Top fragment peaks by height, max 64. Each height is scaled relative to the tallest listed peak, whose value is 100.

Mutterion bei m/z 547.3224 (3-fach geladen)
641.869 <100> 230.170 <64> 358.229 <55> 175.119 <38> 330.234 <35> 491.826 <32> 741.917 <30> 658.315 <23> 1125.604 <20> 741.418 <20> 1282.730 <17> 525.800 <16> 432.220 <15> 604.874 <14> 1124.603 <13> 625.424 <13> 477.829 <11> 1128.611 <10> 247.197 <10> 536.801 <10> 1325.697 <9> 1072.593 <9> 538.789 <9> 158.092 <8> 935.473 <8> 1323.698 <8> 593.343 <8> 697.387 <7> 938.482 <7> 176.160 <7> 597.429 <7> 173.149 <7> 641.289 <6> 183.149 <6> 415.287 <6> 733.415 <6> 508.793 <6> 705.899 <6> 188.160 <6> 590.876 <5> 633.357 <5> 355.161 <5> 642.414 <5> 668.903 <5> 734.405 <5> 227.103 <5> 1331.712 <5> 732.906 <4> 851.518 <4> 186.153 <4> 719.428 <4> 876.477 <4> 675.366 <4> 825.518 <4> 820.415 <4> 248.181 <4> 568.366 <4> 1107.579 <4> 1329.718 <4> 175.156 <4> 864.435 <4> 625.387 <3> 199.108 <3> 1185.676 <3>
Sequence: [TMT6plex]-QPLGK[TMT6plex]PEQER
Match confidence: firm
Could also be: none
Mods: a TMT 6/10/11-plex tag on the N-terminus and a TMT 6/10/11-plex tag on K5
Calculated monoisotopic mass: 1638.9459 Da
Error: -0.3 ppm
Share of listed intensity explained: 63%
Source protein: Protein bassoon (Bsn, O88778)
Protein's organism: Rattus norvegicus
Measured neutral mass: 1638.945 Da
Residues whose order the peaks leave open: P6-E7
Identified fragments: {"158.092": "y1-NH3", "175.119": "y1", "199.108": "int(PE-CO)", "227.103": "int(PE)", "230.170": "cleaved tag", "330.234": "a1", "355.161": "int(PEQ)", "358.229": "b1", "415.287": "int(GK[TMT6plex])", "432.220": "y3", "491.826": "b5++", "536.801": "y7++", "568.366": "b3", "593.343": "y8++", "604.874": "b7++", "625.387": "b4", "625.424": "int(PLGK[TMT6plex])", "633.357": "y9-NH3++", "641.289": "y5-NH3", "641.869": "y9++", "658.315": "y5", "668.903": "b8++", "851.518": "int(PLGK[TMT6plex]PE)", "1072.593": "y7", "1185.676": "y8", "1282.730": "y9"}

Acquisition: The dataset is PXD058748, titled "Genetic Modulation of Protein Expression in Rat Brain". Source species: Rattus norvegicus. Conditions of this sample: material: whole brain. The digestion used trypsin. The instrument was Orbitrap Fusion, and the fragmentation method was HCD.